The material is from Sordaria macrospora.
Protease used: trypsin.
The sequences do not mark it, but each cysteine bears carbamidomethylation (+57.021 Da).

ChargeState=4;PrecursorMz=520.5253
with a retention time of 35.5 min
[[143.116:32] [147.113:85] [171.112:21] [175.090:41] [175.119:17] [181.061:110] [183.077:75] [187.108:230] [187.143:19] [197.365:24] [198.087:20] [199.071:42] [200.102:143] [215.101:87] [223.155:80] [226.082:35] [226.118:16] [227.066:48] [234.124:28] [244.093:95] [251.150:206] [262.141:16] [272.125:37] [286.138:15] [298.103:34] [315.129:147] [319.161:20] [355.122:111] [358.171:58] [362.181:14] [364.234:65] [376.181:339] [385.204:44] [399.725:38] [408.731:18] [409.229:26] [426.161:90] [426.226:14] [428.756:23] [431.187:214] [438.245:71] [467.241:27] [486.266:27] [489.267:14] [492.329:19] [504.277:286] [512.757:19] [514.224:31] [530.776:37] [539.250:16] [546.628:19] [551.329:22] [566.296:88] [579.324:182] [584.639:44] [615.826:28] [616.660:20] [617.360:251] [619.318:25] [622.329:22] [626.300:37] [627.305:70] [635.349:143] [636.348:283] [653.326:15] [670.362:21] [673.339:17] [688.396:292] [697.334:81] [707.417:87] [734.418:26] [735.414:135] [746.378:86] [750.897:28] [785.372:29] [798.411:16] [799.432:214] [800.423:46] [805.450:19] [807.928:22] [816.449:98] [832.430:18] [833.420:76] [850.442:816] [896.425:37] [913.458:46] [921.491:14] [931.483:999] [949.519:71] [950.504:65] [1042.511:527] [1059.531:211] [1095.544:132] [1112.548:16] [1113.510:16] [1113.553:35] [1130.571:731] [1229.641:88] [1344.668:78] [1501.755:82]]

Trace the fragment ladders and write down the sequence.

The precursor ion at m/z 520.5253 carries charge 4+, so its neutral mass is 2078.072 Da.

The y series is read from the C-terminus and starts from water plus a proton (19.018):
y1 147.113: +128.095 = K
y2 262.141: +115.028 = D
y3 319.161: +57.020 = G
y4 376.181: +57.020 = G
y5 504.277: +128.096 = K
y6 617.360: +113.083 = L/I
y7 688.396: +71.036 = A
y8 816.449: +128.053 = Q
y9 931.483: +115.034 = D
y10 1059.531: +128.048 = Q
y11 1130.571: +71.040 = A
y12 1229.641: +99.070 = V
y13 1344.668: +115.027 = D
End of the y ladder to MH+: 734.41 = a gap of unknown composition

From a start of one proton (1.007), the b ions read from the N-terminal end:
b? 579.324: +578.317 = a gap of unknown composition
b? 636.348: +57.024 = G
b? 735.414: +99.066 = V
b? 850.442: +115.028 = D
b? 949.519: +99.077 = V

Together the steps give (578.317 Da)GVDVAQDQALKGGDK, with each open stretch written as its mass. L = Leu or Ile.

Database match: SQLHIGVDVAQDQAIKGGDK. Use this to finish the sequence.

578.317 = SQLHI (calculated 578.318)
Its calculated mass is 2078.076 Da, and the precursor gives 2078.072.

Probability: 0.99
Ion assignments:
y1: 147.11
y2: 262.14
y3: 319.16
y4: 376.18
y5: 504.28
y6: 617.36
y7: 688.40
y8: 816.45
y8²⁺: 408.73
y9: 931.48
y10: 1059.53
y11: 1130.57
y12: 1229.64
y13: 1344.67
b5: 579.32
b6: 636.35
b7: 735.41
b8: 850.44
b9: 949.52
y4-H2O: 358.17
y5-H2O: 486.27
y8-NH3: 799.43
y8-H2O²⁺: 399.73
y10-NH3: 1042.51
y11-NH3: 1113.55
y16-H2O²⁺: 798.41
b2-H2O: 198.09
b2-NH3: 199.07
b6-NH3: 619.32
b8-H2O: 832.43
b8-NH3: 833.42
b11-NH3²⁺: 566.30
a5: 551.33
a7: 707.42
internal IG-CO: 143.12
internal IG: 171.11
internal VD-CO: 187.11
internal AQ: 200.10
internal VD: 215.10
internal LH-CO: 223.16
internal QD: 244.09
internal LH: 251.15
internal GVD: 272.13
internal DVA: 286.14
internal AQD: 315.13
internal LHI: 364.23
internal IGVD: 385.20